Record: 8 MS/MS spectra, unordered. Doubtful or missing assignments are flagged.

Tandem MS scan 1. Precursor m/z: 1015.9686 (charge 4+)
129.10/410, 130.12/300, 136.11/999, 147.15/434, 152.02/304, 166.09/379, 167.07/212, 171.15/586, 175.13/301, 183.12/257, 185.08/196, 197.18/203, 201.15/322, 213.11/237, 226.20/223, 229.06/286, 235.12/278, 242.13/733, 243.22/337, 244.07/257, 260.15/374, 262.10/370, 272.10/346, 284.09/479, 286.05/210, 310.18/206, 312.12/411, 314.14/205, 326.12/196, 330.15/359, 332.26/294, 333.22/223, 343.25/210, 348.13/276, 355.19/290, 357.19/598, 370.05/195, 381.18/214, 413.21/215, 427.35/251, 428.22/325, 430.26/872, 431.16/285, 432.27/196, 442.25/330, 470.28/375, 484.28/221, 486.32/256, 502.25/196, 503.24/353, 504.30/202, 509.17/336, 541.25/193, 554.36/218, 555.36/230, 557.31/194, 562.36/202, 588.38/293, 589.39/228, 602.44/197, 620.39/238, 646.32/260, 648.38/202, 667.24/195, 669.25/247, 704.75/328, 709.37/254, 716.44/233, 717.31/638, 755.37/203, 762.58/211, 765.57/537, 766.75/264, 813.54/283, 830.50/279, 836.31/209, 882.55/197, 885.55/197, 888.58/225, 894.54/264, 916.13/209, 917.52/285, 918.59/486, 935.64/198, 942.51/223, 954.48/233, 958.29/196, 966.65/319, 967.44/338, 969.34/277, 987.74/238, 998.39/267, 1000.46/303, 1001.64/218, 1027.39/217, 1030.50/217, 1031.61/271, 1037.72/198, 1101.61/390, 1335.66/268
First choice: IGALDLTNSSSSSS[+79.9663]PTTTTHSPAAS[+79.9663]PPPHTAVLESAPADK, probability 0.15; IGALDLTNSSSSSS[+79.9663]PTTTTHS[+79.9663]PAASPPPHTAVLESAPADK, probability 0.10; IGALDLTNSSSSSSPTTTTHS[+79.9663]PAAS[+79.9663]PPPHTAVLESAPADK, probability 0.10; none of these, probability 0.65
Observed mass: 4059.845 Da
Fragment assignments under the best match: 129.10 (y1-H2O), 147.15 (y1), 171.15 (b2), 242.13 (b3), 262.10 (y2), 333.22 (y3), 355.19 (b4), 413.21 (y4-NH3), 430.26 (y4), 431.16 (y4 13C), 470.28 (b5), 484.28 (y5-NH3), 555.36 (a6), 588.38 (y6), 717.31 (y7), 765.57 (y15++), 830.50 (y8), 885.55 (b9), 954.48 (b10-H2O), 1000.46 (y10), 1001.64 (y10 13C), 1031.61 (y21-H3PO4++ or a11), 1101.61 (y11), 1335.66 (y13)

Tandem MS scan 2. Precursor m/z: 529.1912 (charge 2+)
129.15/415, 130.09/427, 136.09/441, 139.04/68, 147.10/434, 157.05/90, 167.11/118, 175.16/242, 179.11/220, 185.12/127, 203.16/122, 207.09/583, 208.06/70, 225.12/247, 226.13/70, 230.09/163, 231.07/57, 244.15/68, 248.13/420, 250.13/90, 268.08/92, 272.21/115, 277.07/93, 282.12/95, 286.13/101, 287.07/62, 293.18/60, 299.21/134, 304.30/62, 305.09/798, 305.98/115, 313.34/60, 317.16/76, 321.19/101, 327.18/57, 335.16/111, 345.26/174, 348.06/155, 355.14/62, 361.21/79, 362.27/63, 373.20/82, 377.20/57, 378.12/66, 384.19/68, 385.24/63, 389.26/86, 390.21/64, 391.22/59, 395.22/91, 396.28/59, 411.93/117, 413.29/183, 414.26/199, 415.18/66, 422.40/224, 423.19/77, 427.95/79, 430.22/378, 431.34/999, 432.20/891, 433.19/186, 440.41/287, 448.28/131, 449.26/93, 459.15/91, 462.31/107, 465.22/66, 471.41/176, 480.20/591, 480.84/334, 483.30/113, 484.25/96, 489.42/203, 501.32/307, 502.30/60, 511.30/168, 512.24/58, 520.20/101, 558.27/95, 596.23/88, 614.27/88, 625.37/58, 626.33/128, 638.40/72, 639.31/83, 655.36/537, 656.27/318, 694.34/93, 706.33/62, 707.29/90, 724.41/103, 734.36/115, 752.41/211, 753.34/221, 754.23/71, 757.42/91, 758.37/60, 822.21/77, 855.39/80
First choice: HS[+79.9663]PGS[+79.9663]PSTK, probability 0.95
Modified residues: phosphorylation on S2 and phosphorylation on S5 | Taxon: Mus musculus | Observed mass: 1056.368 Da | Residues the ladder does not order: H1-S2
Fragment assignments: 129.15 (y1-H2O), 130.09 (y1-NH3), 147.10 (y1), 207.09 (b2-H3PO4), 248.13 (y2), 277.07 (a2), 305.09 (b2), 317.16 (y3-H2O), 335.16 (y3), 361.21 (b4-H3PO4), 377.20 (y7++), 384.19 (b3-H2O), 414.26 (y4-H2O), 432.20 (y4), 433.19 (y4 13C), 459.15 (b4), 480.20 (prec-H3PO4++), 501.32 (y5-H3PO4), 502.30 (y5-H3PO4 13C), 520.20 (prec-H2O++), 558.27 (y6-H3PO4), 655.36 (y7-H3PO4), 656.27 (y6), 753.34 (y7), 754.23 (y7 13C)

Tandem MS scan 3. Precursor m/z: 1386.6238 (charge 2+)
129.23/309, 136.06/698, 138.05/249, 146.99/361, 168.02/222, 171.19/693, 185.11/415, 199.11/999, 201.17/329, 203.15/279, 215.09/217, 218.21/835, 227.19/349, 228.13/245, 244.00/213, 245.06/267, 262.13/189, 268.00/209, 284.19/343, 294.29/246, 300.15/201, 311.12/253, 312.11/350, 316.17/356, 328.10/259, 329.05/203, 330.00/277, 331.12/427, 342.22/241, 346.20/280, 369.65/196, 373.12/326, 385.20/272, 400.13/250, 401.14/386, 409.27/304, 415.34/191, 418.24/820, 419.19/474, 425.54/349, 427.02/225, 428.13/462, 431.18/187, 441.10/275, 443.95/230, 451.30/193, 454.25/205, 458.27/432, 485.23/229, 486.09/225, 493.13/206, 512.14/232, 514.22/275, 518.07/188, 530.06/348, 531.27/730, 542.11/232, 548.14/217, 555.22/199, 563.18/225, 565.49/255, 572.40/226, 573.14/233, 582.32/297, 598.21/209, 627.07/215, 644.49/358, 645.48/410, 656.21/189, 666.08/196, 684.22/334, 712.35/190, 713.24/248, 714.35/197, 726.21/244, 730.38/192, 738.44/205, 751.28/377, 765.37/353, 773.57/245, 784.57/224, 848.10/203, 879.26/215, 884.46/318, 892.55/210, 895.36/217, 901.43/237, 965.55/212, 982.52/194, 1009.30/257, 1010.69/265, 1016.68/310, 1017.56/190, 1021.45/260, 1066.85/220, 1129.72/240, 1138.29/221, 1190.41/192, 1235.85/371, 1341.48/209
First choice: VVIDSDTEDSGS[+79.9663]DENLDQELLSLAK, probability 0.50; VVIDSDTEDS[+79.9663]GSDENLDQELLSLAK, probability 0.35; VVIDSDT[+79.9663]EDSGSDENLDQELLSLAK, probability 0.05
Taxon: Mus musculus | Observed mass: 2771.233 Da
Fragment assignments under the best match: 146.99 (y1), 171.19 (a2), 199.11 (b2), 218.21 (y2), 284.19 (a3), 294.29 (b3-H2O), 312.11 (b3), 331.12 (y3), 400.13 (y4-H2O), 409.27 (b4-H2O), 418.24 (y4), 427.02 (b4), 514.22 (b5), 531.27 (y5), 644.49 (y6), 712.35 (b7-H2O), 730.38 (b7), 773.57 (y7), 901.43 (y8), 1016.68 (y9), 1017.56 (y9 13C), 1129.72 (y10)

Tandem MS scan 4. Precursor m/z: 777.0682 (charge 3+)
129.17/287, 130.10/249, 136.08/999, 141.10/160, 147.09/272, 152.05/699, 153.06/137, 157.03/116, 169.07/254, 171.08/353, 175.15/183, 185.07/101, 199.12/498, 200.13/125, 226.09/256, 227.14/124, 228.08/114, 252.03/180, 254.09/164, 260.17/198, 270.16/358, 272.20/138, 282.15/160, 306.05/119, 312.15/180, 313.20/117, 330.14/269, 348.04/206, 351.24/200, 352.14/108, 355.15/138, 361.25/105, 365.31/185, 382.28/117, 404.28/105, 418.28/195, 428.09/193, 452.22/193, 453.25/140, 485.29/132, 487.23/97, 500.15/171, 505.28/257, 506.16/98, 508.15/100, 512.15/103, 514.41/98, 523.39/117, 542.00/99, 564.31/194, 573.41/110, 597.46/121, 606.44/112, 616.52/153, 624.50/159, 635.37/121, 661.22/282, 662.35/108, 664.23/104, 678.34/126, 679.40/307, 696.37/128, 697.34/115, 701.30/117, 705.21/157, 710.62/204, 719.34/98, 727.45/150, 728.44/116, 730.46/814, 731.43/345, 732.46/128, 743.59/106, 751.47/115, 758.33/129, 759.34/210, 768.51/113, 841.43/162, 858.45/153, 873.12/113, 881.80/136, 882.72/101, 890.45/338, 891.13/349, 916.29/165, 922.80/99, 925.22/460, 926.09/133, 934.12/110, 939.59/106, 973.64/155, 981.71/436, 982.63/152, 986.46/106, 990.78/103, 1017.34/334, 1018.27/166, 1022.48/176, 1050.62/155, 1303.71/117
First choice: TPALS[+79.9663]PQRPLTTQQPQSGTLK, probability 0.50; TPALSPQRPLT[+79.9663]TQQPQSGTLK, probability 0.30; TPALSPQRPLTT[+79.9663]QQPQSGTLK, probability 0.15
Taxon: Mus musculus | Observed mass: 2328.183 Da
Fragment assignments under the best match: 147.09 (y1), 171.08 (a2), 199.12 (b2), 260.17 (y2), 270.16 (b3), 361.25 (y3), 418.28 (y4), 452.22 (b5-H3PO4), 505.28 (y5), 506.16 (y5 13C), 730.46 (y7), 731.43 (y7 13C), 751.47 (b14-H3PO4++), 758.33 (b7-NH3), 841.43 (y8-NH3), 858.45 (y8), 890.45 (y16++), 925.22 (y17-H3PO4++), 981.71 (y18-H3PO4++), 986.46 (y9), 1017.34 (y19-H3PO4++)

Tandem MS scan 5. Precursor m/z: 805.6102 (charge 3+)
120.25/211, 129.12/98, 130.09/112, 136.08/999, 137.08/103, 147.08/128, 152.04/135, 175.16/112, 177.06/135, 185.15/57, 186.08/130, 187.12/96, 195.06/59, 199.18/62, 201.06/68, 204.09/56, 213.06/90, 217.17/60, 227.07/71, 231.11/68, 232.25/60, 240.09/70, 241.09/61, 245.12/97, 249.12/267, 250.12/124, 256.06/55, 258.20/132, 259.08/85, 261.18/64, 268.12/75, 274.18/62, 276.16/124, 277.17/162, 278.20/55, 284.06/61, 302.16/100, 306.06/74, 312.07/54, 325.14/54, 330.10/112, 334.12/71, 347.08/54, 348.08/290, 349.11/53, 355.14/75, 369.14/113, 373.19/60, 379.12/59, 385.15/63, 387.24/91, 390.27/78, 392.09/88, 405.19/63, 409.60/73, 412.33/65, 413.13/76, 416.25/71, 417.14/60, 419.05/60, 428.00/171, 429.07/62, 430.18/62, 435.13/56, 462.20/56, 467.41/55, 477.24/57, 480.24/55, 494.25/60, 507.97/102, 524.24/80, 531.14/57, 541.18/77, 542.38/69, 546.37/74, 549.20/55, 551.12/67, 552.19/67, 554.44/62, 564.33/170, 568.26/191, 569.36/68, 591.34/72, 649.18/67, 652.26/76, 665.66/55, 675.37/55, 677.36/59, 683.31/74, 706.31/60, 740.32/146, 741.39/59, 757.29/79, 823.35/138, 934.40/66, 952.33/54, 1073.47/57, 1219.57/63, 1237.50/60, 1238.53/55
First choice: FEDEGAGFEES[+79.9663]SET[+79.9663]GDYEEK, probability 0.55; FEDEGAGFEESS[+79.9663]ET[+79.9663]GDYEEK, probability 0.35; FEDEGAGFEES[+79.9663]S[+79.9663]ETGDYEEK, probability 0.05
Taxon: Mus musculus | Observed mass: 2413.809 Da
Fragment assignments under the best match: 129.12 (y1-H2O), 130.09 (y1-NH3), 136.08 (Y immonium), 147.08 (y1), 249.12 (a2), 258.20 (y2-H2O), 276.16 (y2), 277.17 (b2), 387.24 (y3-H2O), 392.09 (b3), 405.19 (y3), 412.33 (y7-H3PO4++), 568.26 (y4), 649.18 (b6), 683.31 (y5), 706.31 (b7), 740.32 (y6), 741.39 (y6 13C), 823.35 (y7-H3PO4), 952.33 (y8-H3PO4)

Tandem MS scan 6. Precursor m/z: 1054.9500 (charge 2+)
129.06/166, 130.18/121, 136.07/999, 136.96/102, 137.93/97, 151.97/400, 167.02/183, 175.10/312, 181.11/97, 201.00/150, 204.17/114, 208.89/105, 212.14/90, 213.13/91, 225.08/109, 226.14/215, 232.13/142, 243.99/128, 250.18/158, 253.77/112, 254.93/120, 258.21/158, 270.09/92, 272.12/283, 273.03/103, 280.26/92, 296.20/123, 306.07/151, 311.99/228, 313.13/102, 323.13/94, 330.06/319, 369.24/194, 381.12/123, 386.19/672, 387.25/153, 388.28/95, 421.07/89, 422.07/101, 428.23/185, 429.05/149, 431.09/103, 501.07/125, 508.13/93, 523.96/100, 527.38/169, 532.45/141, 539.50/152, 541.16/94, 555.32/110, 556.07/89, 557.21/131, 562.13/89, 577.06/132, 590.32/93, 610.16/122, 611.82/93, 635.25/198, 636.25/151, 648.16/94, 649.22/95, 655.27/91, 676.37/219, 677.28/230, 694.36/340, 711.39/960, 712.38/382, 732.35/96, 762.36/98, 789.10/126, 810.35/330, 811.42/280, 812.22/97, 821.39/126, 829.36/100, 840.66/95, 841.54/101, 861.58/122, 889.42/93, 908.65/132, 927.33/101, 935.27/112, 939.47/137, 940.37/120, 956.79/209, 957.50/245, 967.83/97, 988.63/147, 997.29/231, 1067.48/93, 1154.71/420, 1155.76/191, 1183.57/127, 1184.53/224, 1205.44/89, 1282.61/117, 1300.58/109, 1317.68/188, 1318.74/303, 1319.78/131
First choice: SS[+79.9663]PSTDHYSQEVPVEPNR, probability 0.45; S[+79.9663]SPSTDHYSQEVPVEPNR, probability 0.30; SSPS[+79.9663]TDHYSQEVPVEPNR, probability 0.20
Taxon: Mus musculus | Observed mass: 2107.885 Da
Fragment assignments under the best match: 136.07 (Y immonium), 175.10 (y1), 254.93 (b2), 272.12 (y2-NH3), 386.19 (y3), 387.25 (y3 13C), 421.07 (b4-H2O), 557.21 (b6-H3PO4), 655.27 (b6), 694.36 (b7-H3PO4), 711.39 (y6), 712.38 (y6 13C), 810.35 (y7), 927.33 (a8), 939.47 (y8), 1067.48 (y9), 1154.71 (y10), 1155.76 (y10 13C), 1300.58 (b12-H3PO4 or y11-NH3), 1317.68 (y11)

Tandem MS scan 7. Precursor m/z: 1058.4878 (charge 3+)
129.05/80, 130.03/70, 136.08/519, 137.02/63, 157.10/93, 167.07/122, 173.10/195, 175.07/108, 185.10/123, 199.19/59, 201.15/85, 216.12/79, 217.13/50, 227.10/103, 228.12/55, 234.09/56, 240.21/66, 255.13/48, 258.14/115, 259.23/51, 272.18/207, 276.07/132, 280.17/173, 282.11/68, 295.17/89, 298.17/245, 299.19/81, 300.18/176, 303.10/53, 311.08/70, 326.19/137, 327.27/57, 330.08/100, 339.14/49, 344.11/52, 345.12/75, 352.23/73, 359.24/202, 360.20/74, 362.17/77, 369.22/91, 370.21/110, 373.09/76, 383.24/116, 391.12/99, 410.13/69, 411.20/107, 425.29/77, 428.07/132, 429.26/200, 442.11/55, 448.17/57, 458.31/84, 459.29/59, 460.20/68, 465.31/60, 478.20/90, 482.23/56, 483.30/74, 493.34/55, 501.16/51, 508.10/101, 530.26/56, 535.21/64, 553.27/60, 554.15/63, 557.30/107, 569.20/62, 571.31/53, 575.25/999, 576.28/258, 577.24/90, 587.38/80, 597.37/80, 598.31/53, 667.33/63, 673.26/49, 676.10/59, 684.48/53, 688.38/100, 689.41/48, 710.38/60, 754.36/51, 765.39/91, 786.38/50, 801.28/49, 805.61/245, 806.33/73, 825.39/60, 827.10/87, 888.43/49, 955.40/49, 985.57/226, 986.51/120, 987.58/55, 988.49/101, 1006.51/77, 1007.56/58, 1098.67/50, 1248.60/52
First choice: SPQGLSDTGYSSDGIS[+79.9663]GSLGEIPSLIPSDEK, probability 0.45; SPQGLSDTGYSSDGISGS[+79.9663]LGEIPSLIPSDEK, probability 0.35; SPQGLSDTGYS[+79.9663]SDGISGSLGEIPSLIPSDEK, probability 0.05; SPQGLSDTGYSS[+79.9663]DGISGSLGEIPSLIPSDEK, probability 0.05
Taxon: Mus musculus | Observed mass: 3172.442 Da
Fragment assignments under the best match: 136.08 (Y immonium), 157.10 (a2), 167.07 (b2-H2O), 185.10 (b2), 258.14 (y2-H2O), 276.07 (y2), 295.17 (b3-H2O), 352.23 (b4-H2O), 370.21 (b4), 391.12 (y3), 460.20 (y4-H2O), 465.31 (b5-H2O), 478.20 (y4), 483.30 (b5), 553.27 (b6-NH3), 557.30 (y5-H2O), 575.25 (y5), 576.28 (y5 13C), 667.33 (b7-H2O), 688.38 (y6), 689.41 (y6 13C), 786.38 (b8), 825.39 (b9-H2O), 888.43 (y8), 985.57 (y9), 986.51 (y9 13C), 988.49 (b10-H2O or y19-H2O++), 1006.51 (b10), 1007.56 (b10 13C), 1098.67 (y10)

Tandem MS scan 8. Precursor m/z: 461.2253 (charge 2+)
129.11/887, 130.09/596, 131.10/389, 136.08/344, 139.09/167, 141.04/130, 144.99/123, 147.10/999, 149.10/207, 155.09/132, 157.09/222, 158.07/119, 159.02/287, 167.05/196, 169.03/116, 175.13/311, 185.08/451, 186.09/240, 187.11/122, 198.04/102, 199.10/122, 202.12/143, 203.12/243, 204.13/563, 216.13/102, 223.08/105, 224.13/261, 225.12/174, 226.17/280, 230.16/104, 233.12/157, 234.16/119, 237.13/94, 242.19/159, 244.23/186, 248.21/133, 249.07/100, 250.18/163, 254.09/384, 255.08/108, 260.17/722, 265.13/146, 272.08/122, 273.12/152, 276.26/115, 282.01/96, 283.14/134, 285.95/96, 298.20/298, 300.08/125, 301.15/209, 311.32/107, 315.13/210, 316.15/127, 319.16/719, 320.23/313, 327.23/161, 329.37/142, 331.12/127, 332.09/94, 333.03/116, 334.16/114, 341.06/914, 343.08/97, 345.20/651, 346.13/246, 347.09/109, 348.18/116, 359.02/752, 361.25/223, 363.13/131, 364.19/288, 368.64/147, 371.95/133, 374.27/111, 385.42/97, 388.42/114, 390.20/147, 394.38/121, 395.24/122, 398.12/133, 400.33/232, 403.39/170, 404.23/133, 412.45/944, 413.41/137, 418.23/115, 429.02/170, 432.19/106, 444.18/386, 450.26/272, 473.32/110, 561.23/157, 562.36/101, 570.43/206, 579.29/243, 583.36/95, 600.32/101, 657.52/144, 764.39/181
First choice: S[+79.9663]PSPKPTK, probability 0.65; SPS[+79.9663]PKPTK, probability 0.30
Taxon: Mus musculus | Observed mass: 920.436 Da
Fragment assignments under the best match: 129.11 (y1-H2O), 147.10 (y1), 167.05 (b2-H3PO4), 237.13 (a2 or y4++), 248.21 (y2), 254.09 (b3-H3PO4), 265.13 (b2), 345.20 (y3), 412.45 (prec-H3PO4++), 473.32 (y4), 570.43 (y5), 657.52 (y6)

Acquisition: Species of origin: Mus musculus. The instrument in this experiment was Orbitrap Fusion Lumos. The fragment scans are low resolution (about ±0.5 m/z).